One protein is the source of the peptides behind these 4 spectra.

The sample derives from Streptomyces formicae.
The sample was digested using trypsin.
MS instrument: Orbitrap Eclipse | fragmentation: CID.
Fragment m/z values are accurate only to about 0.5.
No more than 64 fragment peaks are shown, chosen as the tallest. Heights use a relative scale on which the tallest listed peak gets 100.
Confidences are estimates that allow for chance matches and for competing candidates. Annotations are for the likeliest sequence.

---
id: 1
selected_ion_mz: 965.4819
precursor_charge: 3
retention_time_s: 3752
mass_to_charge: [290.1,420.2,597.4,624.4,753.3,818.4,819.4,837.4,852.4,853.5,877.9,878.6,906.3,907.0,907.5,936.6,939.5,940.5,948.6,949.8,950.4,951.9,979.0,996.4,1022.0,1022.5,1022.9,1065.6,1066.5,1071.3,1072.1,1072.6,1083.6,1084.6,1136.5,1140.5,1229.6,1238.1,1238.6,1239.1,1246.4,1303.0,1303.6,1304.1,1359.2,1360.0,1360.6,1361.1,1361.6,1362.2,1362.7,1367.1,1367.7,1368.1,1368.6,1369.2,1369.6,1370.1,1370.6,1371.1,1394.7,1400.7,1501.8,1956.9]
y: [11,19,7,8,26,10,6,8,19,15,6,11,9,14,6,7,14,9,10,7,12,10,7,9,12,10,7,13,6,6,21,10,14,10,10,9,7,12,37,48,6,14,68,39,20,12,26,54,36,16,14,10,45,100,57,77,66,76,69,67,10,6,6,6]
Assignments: 290.1 is y2, 420.2 is b1, 597.4 is y7^2, 624.4 is b3, 753.3 is b4, 837.4 is y4, 852.4 is b5, 877.9 is y12^2, 906.3 is y13^2 or b15-H2O^2, 936.6 is y5, 939.5 is b6, 940.5 is b6+i, 950.4 is y14^2, 996.4 is b7, 1022.0 is y16^2, 1065.6 is y6, 1066.5 is y6+i, 1071.3 is y17^2, 1083.6 is b8, 1084.6 is b8+i, 1136.5 is y18^2, 1140.5 is b9, 1238.6 is y20^2, 1303.6 is b19^2, 1361.1 is b20^2, 1400.7 is b11, 1501.8 is b12
Possible sequences:
1) [TMTpro]-DGFEVSGSGPYTAEQEVK[TMTpro]DDR (prob. 99%)

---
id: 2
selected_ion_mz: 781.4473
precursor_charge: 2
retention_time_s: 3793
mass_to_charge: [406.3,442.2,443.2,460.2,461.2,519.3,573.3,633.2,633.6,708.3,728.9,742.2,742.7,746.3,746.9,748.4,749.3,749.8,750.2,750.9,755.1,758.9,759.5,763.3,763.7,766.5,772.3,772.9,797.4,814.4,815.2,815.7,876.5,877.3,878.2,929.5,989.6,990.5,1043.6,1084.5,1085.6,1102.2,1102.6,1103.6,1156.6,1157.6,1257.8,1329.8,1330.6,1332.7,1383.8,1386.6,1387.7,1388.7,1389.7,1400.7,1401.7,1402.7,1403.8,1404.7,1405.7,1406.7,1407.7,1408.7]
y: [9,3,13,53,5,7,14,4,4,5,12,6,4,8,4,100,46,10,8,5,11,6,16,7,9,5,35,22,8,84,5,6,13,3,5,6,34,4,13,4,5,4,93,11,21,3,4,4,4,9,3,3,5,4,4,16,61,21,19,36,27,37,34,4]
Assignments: 406.3 is b1, 442.2 is y4-H2O, 443.2 is y4-NH3, 460.2 is y4, 461.2 is y4+i, 519.3 is b2, 573.3 is y5, 748.4 is b4, 749.3 is b4+i, 772.3 is prec-H2O^2, 797.4 is y7-NH3, 814.4 is y7, 876.5 is b5, 877.3 is b5+i, 929.5 is y8, 989.6 is b6, 990.5 is b6+i, 1043.6 is y9, 1085.6 is b7-NH3, 1102.6 is b7, 1103.6 is b7+i, 1156.6 is y10, 1157.6 is y10+i, 1387.7 is b10, 1388.7 is b10+i
Possible sequences:
1) [TMTpro]-TINDQLIPTSR (prob. 99%)

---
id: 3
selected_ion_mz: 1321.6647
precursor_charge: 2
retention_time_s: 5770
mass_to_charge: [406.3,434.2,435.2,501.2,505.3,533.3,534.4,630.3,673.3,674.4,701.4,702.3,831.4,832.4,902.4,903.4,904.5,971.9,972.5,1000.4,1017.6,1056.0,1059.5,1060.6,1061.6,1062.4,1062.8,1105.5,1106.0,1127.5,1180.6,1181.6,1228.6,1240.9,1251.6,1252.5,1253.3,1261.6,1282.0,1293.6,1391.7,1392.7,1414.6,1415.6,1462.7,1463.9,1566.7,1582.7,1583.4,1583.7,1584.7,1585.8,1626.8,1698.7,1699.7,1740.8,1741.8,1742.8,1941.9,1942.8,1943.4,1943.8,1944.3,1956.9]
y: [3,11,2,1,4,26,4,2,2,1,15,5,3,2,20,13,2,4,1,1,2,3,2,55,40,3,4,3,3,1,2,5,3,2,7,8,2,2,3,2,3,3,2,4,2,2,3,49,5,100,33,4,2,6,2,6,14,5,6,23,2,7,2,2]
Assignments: 406.3 is a1, 434.2 is b1, 435.2 is b1+i, 501.2 is y4, 505.3 is a2, 533.3 is b2, 534.4 is b2+i, 630.3 is b3, 701.4 is b4, 702.3 is b4+i, 831.4 is y7, 832.4 is y7+i, 902.4 is y8, 903.4 is y8+i, 1000.4 is y9-NH3, 1056.0 is y19^2, 1060.6 is b7, 1061.6 is b7+i, 1180.6 is y10, 1228.6 is b9, 1251.6 is y11, 1391.7 is b10, 1392.7 is b10+i, 1414.6 is y12, 1462.7 is b11, 1463.9 is b11+i, 1582.7 is y14, 1740.8 is b13, 1941.9 is y17
Possible sequences:
1) [TMTpro]-EVPAPFDPAYAYDAGSWNVLR (prob. 99%)

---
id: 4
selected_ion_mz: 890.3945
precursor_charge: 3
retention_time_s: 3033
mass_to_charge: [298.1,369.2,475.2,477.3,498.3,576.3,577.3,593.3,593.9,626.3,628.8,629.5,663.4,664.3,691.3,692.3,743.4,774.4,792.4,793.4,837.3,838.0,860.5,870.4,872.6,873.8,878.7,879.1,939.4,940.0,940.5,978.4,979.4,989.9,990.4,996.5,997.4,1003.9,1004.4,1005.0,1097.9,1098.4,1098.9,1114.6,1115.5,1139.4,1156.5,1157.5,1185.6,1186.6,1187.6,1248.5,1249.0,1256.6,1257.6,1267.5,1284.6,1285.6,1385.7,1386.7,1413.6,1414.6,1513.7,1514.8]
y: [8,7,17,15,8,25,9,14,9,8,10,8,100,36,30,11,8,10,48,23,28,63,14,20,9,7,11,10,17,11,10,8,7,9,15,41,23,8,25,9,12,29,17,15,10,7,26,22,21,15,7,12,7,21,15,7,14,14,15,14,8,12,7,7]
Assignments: 475.2 is y4, 477.3 is b2, 576.3 is y5, 577.3 is y5+i, 593.3 is b9^2, 663.4 is b4, 664.3 is b4+i, 691.3 is y6, 692.3 is y6+i, 774.4 is y7-H2O, 792.4 is y7, 793.4 is y7+i, 837.3 is b13^2, 860.5 is a6, 870.4 is b6-H2O, 939.4 is y8, 978.4 is y9-H2O, 990.4 is b16^2, 996.5 is y9, 997.4 is y9+i, 1004.4 is y18^2, 1098.4 is b18^2, 1114.6 is b8, 1115.5 is b8+i, 1139.4 is y10-NH3, 1156.5 is y10, 1157.5 is y10+i, 1185.6 is b9, 1186.6 is b9+i, 1248.5 is b21^2, 1256.6 is b10, 1257.6 is b10+i, 1267.5 is y11-NH3, 1284.6 is y11, 1285.6 is y11+i, 1385.7 is b11, 1386.7 is b11+i, 1413.6 is y12, 1513.7 is b12, 1514.8 is b12+i
Possible sequences:
1) [TMTpro]-GDGEPQPEAAEQC[Carbamidomethyl]GFTDTGNER (prob. 99%)

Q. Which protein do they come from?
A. Putative lipoprotein oligopeptide binding protein (KY5_1458c, A0A291Q4Q0).

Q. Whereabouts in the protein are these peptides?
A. EVPAPFDPAYAYDAGSWNVLR (47-67), GDGEPQPEAAEQCGFTDTGNER (79-100), DGFEVSGSGPYTAEQEVKDDR (193-213), TINDQLIPTSR (460-470).

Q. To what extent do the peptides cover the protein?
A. They account for 75 of the protein's 535 residues (14%).